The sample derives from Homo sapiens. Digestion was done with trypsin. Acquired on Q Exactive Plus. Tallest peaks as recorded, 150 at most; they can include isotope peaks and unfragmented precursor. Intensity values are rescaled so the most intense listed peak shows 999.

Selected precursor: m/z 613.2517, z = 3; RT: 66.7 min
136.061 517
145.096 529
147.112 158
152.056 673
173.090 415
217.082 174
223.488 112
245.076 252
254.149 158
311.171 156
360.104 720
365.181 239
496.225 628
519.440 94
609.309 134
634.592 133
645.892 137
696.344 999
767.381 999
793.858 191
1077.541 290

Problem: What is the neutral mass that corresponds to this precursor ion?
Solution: Take the m/z, subtract 1.00728, multiply what remains by 3, and you get 1836.733 Da.

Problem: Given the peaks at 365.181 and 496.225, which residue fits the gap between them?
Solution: A residue mass of 131.040, that of methionine (M), matches the observed gap of 131.044.

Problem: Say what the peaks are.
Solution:
- y6, 696.34
- y7, 767.38
- DED internal, 360.10
- y4, 496.23
- a2, 145.10
- b2, 173.09
- y10-H3PO4, 1077.54
- DE internal, 245.08
- y3, 365.18
- TD internal, 217.08
- y1, 147.11
- y5, 609.31

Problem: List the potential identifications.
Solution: ATDEDMQS(ph)LASLMSMK
Estimated probability: 95%